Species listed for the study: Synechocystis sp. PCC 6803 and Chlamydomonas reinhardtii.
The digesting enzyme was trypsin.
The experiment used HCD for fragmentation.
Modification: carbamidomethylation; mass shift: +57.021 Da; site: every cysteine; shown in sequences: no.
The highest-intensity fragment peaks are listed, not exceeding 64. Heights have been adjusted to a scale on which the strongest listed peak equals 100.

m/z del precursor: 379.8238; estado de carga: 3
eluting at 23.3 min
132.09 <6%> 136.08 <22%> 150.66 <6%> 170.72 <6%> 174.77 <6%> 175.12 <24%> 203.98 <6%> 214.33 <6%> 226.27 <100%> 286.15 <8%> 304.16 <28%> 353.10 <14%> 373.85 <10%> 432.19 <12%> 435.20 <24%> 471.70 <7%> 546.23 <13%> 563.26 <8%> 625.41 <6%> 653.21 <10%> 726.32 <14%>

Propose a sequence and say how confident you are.
1) NCHYQMER	0.99

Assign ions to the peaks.
y2 at 304.16 | y3 at 435.20 | y1 at 175.12 | imm. Y at 136.08 | y5 at 726.32 | y4-NH3 at 546.23 | y6++ at 432.19 | y4 at 563.26 | y2-H2O at 286.15